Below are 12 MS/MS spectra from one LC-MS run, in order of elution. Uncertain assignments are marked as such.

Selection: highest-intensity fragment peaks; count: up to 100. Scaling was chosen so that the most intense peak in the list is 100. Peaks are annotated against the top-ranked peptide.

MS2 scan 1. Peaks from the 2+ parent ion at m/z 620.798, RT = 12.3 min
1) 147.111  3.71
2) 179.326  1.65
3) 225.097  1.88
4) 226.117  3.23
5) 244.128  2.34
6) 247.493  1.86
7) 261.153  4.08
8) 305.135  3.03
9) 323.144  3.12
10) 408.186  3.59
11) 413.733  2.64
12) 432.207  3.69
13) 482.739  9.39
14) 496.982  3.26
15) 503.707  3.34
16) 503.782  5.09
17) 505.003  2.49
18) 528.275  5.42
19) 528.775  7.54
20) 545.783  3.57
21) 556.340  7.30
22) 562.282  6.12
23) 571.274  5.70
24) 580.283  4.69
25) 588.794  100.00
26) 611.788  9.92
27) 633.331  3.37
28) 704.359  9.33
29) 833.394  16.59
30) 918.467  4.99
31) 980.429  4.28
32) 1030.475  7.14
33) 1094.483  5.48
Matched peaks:
147.111  y1
244.128  y2-NH3
261.153  y2
408.186  y3
588.794  p-CH4SO 2+
611.788  p-H2O 2+
833.394  b7
980.429  b8
1030.475  b9-CH4SO
1094.483  b9
Putative IDs:
  IRGFNMNM[Oxidation]NK (0.30)
  something unlisted (0.70)

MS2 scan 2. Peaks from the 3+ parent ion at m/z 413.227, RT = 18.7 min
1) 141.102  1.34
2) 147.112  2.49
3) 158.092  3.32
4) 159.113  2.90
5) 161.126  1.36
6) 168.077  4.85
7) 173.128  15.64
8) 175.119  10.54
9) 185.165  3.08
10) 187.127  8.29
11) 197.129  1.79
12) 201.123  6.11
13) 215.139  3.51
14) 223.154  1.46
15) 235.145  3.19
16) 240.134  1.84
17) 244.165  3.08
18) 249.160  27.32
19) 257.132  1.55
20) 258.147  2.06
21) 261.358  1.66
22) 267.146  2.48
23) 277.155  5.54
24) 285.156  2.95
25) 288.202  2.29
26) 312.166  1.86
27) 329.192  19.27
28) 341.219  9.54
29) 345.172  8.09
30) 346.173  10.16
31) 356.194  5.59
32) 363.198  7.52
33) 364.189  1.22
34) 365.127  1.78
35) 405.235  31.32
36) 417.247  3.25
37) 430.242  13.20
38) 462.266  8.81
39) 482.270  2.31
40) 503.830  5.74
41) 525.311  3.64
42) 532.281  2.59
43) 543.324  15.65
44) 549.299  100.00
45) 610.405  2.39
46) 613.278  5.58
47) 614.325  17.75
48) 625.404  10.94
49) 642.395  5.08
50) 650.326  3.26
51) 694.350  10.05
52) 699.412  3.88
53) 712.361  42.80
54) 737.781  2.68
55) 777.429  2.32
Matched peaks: no ion series assigned
Putative IDs: none found
Some peaks fit a peptide that may have been co-isolated: IYSVSTR, 2+, precursor 413.23. Ions: y1 175.119, b2 277.155, y3 363.198, b3 364.189, y4 462.266, y5 549.299, y6 712.361

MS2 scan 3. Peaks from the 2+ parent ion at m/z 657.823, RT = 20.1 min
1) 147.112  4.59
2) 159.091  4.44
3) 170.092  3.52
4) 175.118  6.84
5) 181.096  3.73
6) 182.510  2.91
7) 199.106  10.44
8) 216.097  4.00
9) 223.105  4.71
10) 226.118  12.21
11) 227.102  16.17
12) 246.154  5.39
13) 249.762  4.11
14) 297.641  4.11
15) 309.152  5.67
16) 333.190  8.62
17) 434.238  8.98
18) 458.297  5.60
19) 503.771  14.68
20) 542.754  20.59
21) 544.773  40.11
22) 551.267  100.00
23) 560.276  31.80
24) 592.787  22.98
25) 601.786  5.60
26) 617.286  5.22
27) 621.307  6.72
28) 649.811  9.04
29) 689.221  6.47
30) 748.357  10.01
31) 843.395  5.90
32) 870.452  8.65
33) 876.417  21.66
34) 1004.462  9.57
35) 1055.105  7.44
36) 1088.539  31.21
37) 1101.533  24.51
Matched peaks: no ion series assigned
Putative IDs: unassigned

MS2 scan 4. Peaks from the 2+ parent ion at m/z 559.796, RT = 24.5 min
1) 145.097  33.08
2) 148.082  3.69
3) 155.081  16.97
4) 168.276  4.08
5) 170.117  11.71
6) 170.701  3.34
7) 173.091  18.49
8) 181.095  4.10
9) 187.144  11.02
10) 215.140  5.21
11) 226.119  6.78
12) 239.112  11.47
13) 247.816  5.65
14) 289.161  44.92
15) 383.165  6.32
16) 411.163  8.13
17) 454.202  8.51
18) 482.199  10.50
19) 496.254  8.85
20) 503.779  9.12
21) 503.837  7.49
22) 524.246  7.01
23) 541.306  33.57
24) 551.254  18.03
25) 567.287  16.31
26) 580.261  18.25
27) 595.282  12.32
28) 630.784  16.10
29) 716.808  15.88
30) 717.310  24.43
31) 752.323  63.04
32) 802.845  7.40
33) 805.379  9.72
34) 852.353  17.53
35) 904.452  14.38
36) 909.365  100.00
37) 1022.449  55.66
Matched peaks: no ion series assigned
Putative IDs: none found

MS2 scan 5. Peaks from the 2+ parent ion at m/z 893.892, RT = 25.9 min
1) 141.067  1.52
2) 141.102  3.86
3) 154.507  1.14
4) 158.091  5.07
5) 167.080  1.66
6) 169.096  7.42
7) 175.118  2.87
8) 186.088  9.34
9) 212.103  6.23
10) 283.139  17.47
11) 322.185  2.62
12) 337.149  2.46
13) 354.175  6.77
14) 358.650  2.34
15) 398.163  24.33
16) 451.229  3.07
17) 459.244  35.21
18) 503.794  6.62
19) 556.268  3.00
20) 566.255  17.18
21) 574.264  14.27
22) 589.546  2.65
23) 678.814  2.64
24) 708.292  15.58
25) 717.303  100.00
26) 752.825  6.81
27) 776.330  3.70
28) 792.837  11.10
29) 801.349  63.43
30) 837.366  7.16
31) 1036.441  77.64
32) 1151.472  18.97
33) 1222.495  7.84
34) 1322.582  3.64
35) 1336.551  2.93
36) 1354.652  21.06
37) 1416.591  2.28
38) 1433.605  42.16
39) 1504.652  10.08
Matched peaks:
158.091  y1-NH3
175.118  y1
212.103  b2
283.139  b3
337.149  b4-NH3
354.175  b4
708.292  y11-H2O 2+
717.303  y11 2+
752.825  y12 2+
1416.591  y11-NH3
1433.605  y11
1504.652  y12
Putative IDs:
  NPAAFHQSHTEM[Oxidation]MNR (0.30)
  NPAAFHQSHTEMM[Oxidation]NR (0.25)
  something unlisted (0.45)

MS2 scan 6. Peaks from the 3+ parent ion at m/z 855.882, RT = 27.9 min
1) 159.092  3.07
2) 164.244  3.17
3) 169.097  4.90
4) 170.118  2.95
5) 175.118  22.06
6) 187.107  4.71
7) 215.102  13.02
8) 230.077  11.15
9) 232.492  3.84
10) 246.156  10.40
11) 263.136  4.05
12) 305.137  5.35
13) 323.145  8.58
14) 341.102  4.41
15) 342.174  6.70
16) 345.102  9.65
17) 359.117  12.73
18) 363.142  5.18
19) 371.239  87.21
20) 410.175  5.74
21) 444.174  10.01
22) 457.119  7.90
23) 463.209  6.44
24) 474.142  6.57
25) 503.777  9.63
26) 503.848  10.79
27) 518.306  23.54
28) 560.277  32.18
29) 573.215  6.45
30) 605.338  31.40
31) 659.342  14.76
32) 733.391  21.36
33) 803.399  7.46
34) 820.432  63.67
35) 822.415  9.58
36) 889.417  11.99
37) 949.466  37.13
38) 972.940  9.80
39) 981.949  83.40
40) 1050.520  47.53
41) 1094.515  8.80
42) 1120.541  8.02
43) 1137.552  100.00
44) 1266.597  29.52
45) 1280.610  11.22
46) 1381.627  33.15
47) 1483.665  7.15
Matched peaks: no ion series assigned
Putative IDs: no confident match

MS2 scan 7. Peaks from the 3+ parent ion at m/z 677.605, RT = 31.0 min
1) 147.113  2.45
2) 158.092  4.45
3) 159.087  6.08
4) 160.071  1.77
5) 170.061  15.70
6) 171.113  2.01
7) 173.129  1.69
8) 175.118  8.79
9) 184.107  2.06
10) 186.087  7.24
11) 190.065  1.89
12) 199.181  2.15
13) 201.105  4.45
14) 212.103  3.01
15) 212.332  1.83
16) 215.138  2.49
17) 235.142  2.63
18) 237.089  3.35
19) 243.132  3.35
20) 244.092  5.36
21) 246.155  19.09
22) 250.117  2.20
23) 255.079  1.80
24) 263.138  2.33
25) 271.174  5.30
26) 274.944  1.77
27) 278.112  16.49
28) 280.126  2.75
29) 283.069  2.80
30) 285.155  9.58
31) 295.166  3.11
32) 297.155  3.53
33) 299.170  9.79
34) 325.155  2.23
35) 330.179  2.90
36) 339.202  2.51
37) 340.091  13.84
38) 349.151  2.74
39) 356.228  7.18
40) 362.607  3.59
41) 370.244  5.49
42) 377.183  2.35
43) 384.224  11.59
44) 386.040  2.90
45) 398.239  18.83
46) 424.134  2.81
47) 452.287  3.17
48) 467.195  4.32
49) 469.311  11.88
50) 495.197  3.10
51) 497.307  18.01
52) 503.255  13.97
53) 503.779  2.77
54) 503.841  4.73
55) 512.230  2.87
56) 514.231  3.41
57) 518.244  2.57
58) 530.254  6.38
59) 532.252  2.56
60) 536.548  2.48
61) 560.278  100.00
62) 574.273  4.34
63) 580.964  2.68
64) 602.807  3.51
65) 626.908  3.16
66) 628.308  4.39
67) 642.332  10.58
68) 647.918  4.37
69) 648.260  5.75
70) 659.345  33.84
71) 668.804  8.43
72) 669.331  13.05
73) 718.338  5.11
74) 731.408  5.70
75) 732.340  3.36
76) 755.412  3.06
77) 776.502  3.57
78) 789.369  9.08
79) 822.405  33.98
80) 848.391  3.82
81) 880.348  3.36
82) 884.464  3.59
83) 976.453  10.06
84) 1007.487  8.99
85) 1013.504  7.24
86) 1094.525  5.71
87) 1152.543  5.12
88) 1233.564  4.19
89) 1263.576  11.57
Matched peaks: no ion series assigned
Putative IDs: unassigned

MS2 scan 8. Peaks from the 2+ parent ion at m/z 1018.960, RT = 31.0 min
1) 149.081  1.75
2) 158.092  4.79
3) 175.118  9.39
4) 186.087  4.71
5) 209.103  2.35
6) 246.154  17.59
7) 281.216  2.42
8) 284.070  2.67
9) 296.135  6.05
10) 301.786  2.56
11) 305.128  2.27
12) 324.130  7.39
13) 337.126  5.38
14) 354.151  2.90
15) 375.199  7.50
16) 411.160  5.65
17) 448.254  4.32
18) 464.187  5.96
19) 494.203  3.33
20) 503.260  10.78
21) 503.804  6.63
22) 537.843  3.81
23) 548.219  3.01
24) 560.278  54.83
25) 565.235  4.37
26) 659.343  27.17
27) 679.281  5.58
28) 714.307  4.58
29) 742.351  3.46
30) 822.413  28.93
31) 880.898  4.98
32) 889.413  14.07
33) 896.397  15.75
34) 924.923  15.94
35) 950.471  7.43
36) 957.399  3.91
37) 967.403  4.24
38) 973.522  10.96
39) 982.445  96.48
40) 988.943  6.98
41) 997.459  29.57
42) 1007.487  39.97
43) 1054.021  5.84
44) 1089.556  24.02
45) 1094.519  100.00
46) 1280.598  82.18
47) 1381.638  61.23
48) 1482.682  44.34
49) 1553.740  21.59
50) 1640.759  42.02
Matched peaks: no ion series assigned
Putative IDs: no peptide assigned

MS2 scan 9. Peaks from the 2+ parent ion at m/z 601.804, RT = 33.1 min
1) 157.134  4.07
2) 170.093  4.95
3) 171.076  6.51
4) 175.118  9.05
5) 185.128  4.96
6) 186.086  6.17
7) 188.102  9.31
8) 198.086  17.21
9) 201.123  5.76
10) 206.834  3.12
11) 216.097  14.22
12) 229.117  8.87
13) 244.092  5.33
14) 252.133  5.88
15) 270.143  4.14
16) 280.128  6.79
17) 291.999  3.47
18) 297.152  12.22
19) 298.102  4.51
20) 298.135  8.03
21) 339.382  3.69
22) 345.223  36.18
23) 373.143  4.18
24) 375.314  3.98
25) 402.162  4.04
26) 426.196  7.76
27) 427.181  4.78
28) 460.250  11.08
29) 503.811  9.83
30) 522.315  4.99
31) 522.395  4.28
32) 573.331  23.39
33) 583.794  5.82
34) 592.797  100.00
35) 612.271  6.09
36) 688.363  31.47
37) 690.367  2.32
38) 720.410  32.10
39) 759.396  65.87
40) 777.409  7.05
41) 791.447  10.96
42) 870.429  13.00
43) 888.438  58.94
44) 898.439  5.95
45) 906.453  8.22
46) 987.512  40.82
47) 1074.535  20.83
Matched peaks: no ion series assigned
Putative IDs: no peptide assigned

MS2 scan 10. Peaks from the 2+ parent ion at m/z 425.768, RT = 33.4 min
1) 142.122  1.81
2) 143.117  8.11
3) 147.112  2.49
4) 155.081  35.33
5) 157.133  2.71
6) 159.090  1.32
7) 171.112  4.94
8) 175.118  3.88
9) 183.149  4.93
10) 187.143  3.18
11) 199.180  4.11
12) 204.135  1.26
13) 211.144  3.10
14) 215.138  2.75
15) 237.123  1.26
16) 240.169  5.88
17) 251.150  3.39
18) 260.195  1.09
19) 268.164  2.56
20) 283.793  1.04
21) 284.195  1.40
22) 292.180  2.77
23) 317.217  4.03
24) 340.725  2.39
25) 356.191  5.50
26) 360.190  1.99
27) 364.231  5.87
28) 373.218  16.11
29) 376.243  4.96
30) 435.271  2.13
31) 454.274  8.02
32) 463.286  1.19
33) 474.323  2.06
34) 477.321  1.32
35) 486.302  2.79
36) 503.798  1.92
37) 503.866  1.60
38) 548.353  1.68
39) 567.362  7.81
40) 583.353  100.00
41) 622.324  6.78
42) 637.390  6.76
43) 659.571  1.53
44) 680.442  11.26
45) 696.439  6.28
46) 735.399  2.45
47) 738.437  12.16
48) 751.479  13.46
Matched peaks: no ion series assigned
Putative IDs: unassigned

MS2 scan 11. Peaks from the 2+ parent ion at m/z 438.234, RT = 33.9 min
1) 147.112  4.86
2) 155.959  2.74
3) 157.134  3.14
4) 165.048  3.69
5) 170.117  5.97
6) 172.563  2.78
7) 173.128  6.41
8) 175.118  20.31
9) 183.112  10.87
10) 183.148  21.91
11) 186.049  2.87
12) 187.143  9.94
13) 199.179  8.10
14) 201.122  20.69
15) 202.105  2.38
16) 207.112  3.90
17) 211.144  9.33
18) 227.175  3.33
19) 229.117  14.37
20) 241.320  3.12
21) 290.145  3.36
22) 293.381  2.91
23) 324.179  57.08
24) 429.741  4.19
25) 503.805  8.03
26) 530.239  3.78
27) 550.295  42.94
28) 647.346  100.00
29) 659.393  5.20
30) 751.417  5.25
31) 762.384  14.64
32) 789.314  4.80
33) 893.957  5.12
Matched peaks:
175.118  y1
183.148  int. PL-CO
201.122  a2
211.144  int. PL
229.117  b2
290.145  y2
324.179  y5 2+
550.295  y4
647.346  y5
762.384  y6
Putative IDs:
  IDPLFDR (0.85)
  something unlisted (0.15)
Formula: C40H62N10O12
Intensity explained: 73%
Backbone bonds with an ion: 5 of 6

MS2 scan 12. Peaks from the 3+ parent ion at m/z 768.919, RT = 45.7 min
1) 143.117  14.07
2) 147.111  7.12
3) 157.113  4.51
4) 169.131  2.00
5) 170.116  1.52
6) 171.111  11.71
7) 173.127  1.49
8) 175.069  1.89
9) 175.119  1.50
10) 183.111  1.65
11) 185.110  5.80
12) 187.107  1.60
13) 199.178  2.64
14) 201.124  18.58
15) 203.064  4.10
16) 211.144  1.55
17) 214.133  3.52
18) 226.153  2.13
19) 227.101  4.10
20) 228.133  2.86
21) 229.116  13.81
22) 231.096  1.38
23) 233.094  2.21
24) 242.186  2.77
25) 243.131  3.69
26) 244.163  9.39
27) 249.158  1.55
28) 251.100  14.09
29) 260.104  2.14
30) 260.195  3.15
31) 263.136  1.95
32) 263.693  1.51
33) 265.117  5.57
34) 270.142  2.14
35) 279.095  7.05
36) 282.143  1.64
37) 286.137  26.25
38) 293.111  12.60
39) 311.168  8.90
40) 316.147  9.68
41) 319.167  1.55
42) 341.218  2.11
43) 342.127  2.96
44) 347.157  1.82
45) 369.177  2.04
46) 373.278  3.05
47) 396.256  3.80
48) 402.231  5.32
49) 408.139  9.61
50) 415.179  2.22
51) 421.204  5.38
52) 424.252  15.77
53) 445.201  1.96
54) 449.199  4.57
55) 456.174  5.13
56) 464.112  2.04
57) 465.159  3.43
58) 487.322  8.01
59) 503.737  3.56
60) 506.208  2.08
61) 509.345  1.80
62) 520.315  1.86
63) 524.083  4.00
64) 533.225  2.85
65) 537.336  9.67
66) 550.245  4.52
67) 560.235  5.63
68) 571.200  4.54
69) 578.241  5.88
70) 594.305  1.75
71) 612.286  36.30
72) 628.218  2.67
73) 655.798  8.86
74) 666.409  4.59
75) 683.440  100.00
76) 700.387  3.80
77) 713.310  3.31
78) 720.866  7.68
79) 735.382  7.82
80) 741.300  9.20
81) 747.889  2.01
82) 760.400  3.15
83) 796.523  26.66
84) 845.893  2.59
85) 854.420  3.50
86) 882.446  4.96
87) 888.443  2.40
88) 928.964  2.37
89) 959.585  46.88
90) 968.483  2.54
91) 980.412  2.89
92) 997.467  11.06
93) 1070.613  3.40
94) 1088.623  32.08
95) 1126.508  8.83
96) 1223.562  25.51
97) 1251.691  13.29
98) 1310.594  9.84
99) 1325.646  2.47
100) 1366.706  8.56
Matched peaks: no ion series assigned
Putative IDs: unassigned
Some peaks fit a peptide that may have been co-isolated: GLDYEYIPVNLLK, 2+, precursor 768.92. Ions: b2 171.111, y2 260.195, b3 286.137, y3 373.278, y4 487.322, y6 683.440, y10 1251.691

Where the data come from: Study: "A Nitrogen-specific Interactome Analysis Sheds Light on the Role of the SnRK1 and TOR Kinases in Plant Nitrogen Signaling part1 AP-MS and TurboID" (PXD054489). The sample was obtained from Arabidopsis thaliana. AP-MS: IgG magnetic bead purification of GSrhino baits, on-bead Trypsin/Lys-C digest. PL-MS: TurboID biotinylation, streptavidin enrichment under denaturing conditions, on-bead digest plus acid elution. Nano-LC on 50 cm µPAC C18 column, Q Exactive DDA top5, positive mode. Conditions of this sample: strain: PSB-D cell culture; material: cell suspension culture cells. Protein cleavage by trypsin. Measurements were performed with Q Exactive as the instrument.